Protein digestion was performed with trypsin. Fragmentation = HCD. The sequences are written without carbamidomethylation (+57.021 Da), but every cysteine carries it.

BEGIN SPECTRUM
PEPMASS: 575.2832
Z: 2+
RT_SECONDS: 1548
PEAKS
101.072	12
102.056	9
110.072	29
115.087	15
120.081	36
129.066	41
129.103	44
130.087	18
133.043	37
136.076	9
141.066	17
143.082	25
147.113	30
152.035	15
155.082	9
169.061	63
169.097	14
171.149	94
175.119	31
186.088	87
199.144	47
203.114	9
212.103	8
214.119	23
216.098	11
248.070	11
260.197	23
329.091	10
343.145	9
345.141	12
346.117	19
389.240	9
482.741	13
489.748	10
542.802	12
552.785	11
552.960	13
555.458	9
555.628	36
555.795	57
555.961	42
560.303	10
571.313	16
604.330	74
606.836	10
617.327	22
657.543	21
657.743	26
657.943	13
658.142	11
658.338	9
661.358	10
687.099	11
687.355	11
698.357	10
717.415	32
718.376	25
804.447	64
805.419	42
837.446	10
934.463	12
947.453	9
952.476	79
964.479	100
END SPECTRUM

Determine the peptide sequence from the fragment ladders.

For the precursor at m/z 575.2832 in charge state 2+, the neutral mass is 1148.552 Da.

Starting from water plus a proton (19.018), the y series reads from the C-terminus:
y1 147.113: +128.095 = K
y2 260.197: +113.084 = L/I
y3 389.240: +129.043 = E
y5 604.330: +215.090 = perhaps N + T, or Q + S (order unknown)
y6 717.415: +113.085 = L/I
y7 804.447: +87.032 = S
y8 964.479: +160.032 = C(+57.02)
MH+ exceeds the last y ion by 185.08, corresponding to perhaps A + N, or G + Q (order unknown)

With a proton (1.007) as the starting point, the b ladder from the N-terminus reads:
b2 186.088: +185.081 = perhaps A + N, or G + Q (order unknown)
b3 346.117: +160.029 = C(+57.02)

Result: <185.081>CSL<215.090>ELK, incomplete where a mass is shown. L = Leu or Ile.

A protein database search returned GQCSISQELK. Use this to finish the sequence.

- GQ: calculated 185.080, observed 185.081
- SQ: calculated 215.091, observed 215.090
Calculated mass 1148.550 Da; observed 1148.552 Da.

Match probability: 99%
Matched peaks: 101.072 (imm Q); 102.056 (imm E); 129.103 (y1-H2O); 130.087 (y1-NH3); 133.043 (imm C(cam)); 147.113 (y1); 169.061 (b2-NH3); 186.088 (b2); 260.197 (y2); 329.091 (b3-NH3); 345.141 (internal SQE); 346.117 (b3); 389.240 (y3); 482.741 (y8(2+)); 604.330 (y5); 717.415 (y6); 804.447 (y7); 947.453 (y8-NH3); 964.479 (y8)